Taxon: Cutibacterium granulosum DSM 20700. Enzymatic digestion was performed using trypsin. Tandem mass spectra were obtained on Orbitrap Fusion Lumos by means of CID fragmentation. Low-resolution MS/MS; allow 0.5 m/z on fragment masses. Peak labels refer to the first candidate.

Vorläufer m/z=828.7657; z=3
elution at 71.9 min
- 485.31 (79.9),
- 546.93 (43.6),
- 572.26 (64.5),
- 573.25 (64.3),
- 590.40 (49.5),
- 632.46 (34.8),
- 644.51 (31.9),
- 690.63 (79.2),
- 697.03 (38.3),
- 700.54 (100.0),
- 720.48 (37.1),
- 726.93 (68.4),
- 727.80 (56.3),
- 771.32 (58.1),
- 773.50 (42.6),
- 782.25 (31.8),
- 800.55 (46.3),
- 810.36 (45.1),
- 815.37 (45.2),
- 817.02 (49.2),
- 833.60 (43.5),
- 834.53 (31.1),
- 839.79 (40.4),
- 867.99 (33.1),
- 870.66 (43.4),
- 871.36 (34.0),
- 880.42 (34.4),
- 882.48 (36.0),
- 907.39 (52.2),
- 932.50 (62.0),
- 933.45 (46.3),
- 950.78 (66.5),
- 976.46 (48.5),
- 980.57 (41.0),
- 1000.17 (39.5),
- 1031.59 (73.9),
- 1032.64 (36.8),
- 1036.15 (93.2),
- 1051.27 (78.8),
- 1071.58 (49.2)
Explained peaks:
m/z 485.31: y5
m/z 572.26: y6
m/z 700.54: y7
m/z 771.32: y8
m/z 870.66: y9
m/z 726.93: y14(2+)
m/z 882.48: y17(2+)
m/z 720.48: b7
m/z 932.50: b9
m/z 1031.59: b10
m/z 1000.17: b19(2+)
m/z 933.45: b9 iso1
m/z 1032.64: b10 iso1
Putative peptide: GLEYDAALVVDPEQIVAQSPGGVR as its M+1 isotope
Match confidence: highly likely, 90%
Formula: C109H175N29O37; Monoisotopic mass: 2482.2704 Da; Backbone bonds with an ion: 8 of 23; Precursor neutral mass: 2483.275 Da (M+1 peak); Residues the ladder does not order: G1-A7, L8-V9, D11-I15, P20-R24